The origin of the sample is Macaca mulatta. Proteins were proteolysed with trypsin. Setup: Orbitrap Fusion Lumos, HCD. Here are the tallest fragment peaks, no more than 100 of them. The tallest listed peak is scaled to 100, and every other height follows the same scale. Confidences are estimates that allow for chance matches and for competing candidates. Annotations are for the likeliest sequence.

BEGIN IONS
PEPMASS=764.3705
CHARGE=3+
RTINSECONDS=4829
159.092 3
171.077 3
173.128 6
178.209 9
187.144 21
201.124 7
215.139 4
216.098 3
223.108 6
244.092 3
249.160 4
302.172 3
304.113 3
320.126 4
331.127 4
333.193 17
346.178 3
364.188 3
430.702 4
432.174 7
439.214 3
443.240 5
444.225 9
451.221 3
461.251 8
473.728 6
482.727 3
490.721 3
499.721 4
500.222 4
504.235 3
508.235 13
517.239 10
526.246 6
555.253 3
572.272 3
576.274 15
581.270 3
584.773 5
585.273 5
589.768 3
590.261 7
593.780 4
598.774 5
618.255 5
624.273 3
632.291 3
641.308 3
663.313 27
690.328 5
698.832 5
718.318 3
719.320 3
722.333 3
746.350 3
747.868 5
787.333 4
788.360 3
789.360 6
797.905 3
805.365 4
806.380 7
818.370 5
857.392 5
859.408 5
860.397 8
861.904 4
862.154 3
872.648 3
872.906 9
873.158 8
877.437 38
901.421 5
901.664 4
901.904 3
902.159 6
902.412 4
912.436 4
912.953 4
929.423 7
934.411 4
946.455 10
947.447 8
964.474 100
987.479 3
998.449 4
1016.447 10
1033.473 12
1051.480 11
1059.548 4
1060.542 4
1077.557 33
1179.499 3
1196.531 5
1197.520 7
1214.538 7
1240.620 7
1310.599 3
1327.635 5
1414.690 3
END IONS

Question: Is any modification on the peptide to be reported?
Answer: No modifications to list.

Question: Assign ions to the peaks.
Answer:
m/z 333.193: y2 +WK
m/z 461.251: y3 +Q
m/z 576.274: y4 +D
m/z 663.313: y5 +S
m/z 877.437: y7 +LT
m/z 964.474: y8 +S
m/z 1077.557: y9 +L
m/z 1240.620: y10 +Y
m/z 1414.690: y12 +SS
m/z 216.098: b2 +QS
m/z 572.272: b5 +NNK
m/z 806.380: b7 +YA
m/z 439.214: b8++ +A
m/z 482.727: b9++ +S
m/z 1051.480: b10 +S
m/z 526.246: b10++
m/z 1214.538: b11 +Y
m/z 1327.635: b12 +L
m/z 443.240: y3-H2O
m/z 444.225: y3-NH3
m/z 746.350: y6-H2O
m/z 947.447: y8-NH3
m/z 1059.548: y9-H2O
m/z 1060.542: y9-NH3
m/z 555.253: b5-NH3
m/z 718.318: b6-NH3
m/z 788.360: b7-H2O
m/z 789.360: b7-NH3
m/z 859.408: b8-H2O
m/z 860.397: b8-NH3
m/z 430.702: b8-NH3++
m/z 946.455: b9-H2O
m/z 473.728: b9-H2O++
m/z 1033.473: b10-H2O
m/z 517.239: b10-H2O++
m/z 1196.531: b11-H2O
m/z 1197.520: b11-NH3
m/z 598.774: b11-H2O++
m/z 1310.599: b12-NH3
m/z 698.832: b13-H2O++
m/z 173.128: LS-CO internal
m/z 187.144: LT-CO internal
m/z 201.124: LS internal
m/z 215.139: LT internal
m/z 244.092: DQ internal
m/z 302.172: SLT internal
m/z 304.113: TSD internal
m/z 331.127: SDQ internal
m/z 346.178: SYL-H2O internal
m/z 364.188: SYL internal
m/z 432.174: TSDQ internal
m/z 451.221: SSYL internal
m/z 159.092: immonium W

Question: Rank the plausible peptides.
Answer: QSNNKYAASSYLSLTSDQWK 99%